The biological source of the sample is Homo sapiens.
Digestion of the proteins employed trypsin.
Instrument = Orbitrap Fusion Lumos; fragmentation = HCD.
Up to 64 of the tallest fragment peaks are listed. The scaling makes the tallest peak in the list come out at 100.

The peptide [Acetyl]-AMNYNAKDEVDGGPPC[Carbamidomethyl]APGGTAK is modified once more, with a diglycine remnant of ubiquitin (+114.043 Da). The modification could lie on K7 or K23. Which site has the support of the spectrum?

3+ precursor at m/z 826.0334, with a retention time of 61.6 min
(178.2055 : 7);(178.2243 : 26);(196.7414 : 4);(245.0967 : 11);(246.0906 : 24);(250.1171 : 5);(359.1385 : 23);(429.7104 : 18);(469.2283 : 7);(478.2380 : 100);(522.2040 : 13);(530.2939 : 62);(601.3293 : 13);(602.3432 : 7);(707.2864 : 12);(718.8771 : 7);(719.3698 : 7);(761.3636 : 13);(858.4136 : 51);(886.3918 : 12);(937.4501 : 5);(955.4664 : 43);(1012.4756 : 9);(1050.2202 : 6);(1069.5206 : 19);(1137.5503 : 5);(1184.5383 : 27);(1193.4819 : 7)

K7 is the modified position, so the peptide reads [Acetyl]-AMNYNAK[GG]DEVDGGPPC[Carbamidomethyl]APGGTAK. y10++ at 478.2380, y6 at 530.2939 and y9 at 858.4136 will fit K7 but will not fit K23.

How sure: 99%
Ion assignments: b2 245.0967; internal MN 246.0906; b3 359.1385; y9++ 429.7104; y10-H2O++ 469.2283; y10++ 478.2380; b4 522.2040; y6 530.2939; y7 601.3293; b6 707.2864; y8 761.3636; y9 858.4136; y10-H2O 937.4501; y10 955.4664; y11 1012.4756; y12 1069.5206; y13 1184.5383; b9 1193.4819